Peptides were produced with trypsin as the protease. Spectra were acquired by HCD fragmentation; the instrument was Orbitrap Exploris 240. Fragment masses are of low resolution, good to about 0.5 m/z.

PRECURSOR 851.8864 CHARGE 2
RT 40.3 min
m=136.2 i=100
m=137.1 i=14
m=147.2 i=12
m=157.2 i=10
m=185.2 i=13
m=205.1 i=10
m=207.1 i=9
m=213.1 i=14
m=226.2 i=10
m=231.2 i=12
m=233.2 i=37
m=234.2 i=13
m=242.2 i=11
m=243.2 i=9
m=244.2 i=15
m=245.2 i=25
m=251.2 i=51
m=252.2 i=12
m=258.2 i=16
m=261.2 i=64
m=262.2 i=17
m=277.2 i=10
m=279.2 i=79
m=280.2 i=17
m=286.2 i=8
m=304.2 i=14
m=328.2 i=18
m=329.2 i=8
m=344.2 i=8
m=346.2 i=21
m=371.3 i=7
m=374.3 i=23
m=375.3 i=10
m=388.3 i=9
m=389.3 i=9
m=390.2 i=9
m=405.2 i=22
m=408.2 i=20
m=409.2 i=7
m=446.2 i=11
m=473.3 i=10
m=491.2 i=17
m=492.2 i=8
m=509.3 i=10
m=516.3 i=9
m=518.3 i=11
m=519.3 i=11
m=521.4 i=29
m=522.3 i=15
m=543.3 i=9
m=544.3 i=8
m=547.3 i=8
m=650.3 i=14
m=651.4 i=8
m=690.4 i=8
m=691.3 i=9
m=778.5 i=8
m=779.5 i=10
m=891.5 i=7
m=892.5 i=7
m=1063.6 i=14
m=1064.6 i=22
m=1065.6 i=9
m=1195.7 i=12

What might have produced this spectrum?
YDETMGDIQEFINK
P(correct): 99%
Close rivals: none found

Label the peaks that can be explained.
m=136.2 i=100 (unknown)
m=137.1 i=14 (unknown)
m=147.2 i=12 (y1)
m=157.2 i=10 (unknown)
m=185.2 i=13 (unknown)
m=205.1 i=10 (unknown)
m=207.1 i=9 (unknown)
m=213.1 i=14 (unknown)
m=226.2 i=10 (unknown)
m=231.2 i=12 (unknown)
m=233.2 i=37 (unknown)
m=234.2 i=13 (unknown)
m=242.2 i=11 (unknown)
m=243.2 i=9 (unknown)
m=244.2 i=15 (y2-NH3)
m=245.2 i=25 (unknown)
m=251.2 i=51 (a2)
m=252.2 i=12 (unknown)
m=258.2 i=16 (unknown)
m=261.2 i=64 (y2)
m=262.2 i=17 (unknown)
m=277.2 i=10 (unknown)
m=279.2 i=79 (b2)
m=280.2 i=17 (unknown)
m=286.2 i=8 (unknown)
m=304.2 i=14 (unknown)
m=328.2 i=18 (unknown)
m=329.2 i=8 (unknown)
m=344.2 i=8 (unknown)
m=346.2 i=21 (unknown)
m=371.3 i=7 (unknown)
m=374.3 i=23 (y3)
m=375.3 i=10 (unknown)
m=388.3 i=9 (unknown)
m=389.3 i=9 (unknown)
m=390.2 i=9 (unknown)
m=405.2 i=22 (unknown)
m=408.2 i=20 (b3)
m=409.2 i=7 (b3 isotope)
m=446.2 i=11 (unknown)
m=473.3 i=10 (unknown)
m=491.2 i=17 (b4-H2O)
m=492.2 i=8 (unknown)
m=509.3 i=10 (b4)
m=516.3 i=9 (unknown)
m=518.3 i=11 (unknown)
m=519.3 i=11 (unknown)
m=521.4 i=29 (y4)
m=522.3 i=15 (unknown)
m=543.3 i=9 (unknown)
m=544.3 i=8 (unknown)
m=547.3 i=8 (unknown)
m=650.3 i=14 (y5)
m=651.4 i=8 (y5 isotope)
m=690.4 i=8 (unknown)
m=691.3 i=9 (unknown)
m=778.5 i=8 (y6)
m=779.5 i=10 (unknown)
m=891.5 i=7 (y7)
m=892.5 i=7 (unknown)
m=1063.6 i=14 (y9)
m=1064.6 i=22 (unknown)
m=1065.6 i=9 (unknown)
m=1195.7 i=12 (unknown)